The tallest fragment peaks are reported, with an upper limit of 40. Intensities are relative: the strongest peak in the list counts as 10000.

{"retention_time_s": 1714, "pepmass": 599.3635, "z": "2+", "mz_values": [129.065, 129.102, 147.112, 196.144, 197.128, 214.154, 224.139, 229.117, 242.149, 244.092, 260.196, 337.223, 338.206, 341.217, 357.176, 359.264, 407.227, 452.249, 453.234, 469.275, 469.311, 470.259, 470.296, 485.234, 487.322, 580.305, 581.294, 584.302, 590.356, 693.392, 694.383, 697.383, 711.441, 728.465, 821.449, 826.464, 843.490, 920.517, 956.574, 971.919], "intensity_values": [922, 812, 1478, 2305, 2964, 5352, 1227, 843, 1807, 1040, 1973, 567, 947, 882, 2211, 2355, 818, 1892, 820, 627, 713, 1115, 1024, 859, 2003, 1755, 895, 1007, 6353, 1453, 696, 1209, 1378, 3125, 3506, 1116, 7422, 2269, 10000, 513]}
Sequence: QILDQIQVLK - very strong, 99%
Calculated monoisotopic mass: 1196.7129 Da
Mass error: -0.4 ppm
Bonds covered: 7 of 9
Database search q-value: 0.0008
From protein: Uncharacterized protein (SS50377_12046, V6LTE7)
Residues: 29-38
Protein's organism: Spironucleus salmonicida
Measured neutral mass: 1196.712 Da
Residues the ladder does not order: Q1-I2, Q5-I6
Labelled peaks: 147.112 y1, 260.196 y2, 359.264 y3, 487.322 y4, 728.465 y6, 843.490 y7, 956.574 y8, 242.149 b2, 470.259 b4, 129.102 y1-18, 469.311 y4-18, 470.296 y4-17, 711.441 y6-17, 826.464 y7-17, 224.139 b2-18, 337.223 b3-18, 338.206 b3-17, 452.249 b4-18, 453.234 b4-17, 580.305 b5-18, 581.294 b5-17, 693.392 b6-18, 821.449 b7-18, 920.517 b8-18, 214.154 a2, 590.356 parent-18^2+, 229.117 LD internal, 244.092 DQ internal, 341.217 IQV internal, 357.176 LDQ internal, 469.275 QIQV internal, 485.234 DQIQ internal

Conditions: This sample is of Spironucleus salmonicida origin. Native anti-HA co-immunoprecipitation from wild-type and HA-CHC transgenic S. salmonicida trophozoites without cross-linking; SDS-PAGE, Instant blue staining, in-gel trypsin digestion; label-free LC-MS/MS on Orbitrap Fusion Lumos; Scaffold spectral-count filtering. Conditions of this sample: extract: native anti-HA co-immunoprecipitation eluate. The peptides result from digestion with trypsin. The measurements were made on Orbitrap Fusion Lumos.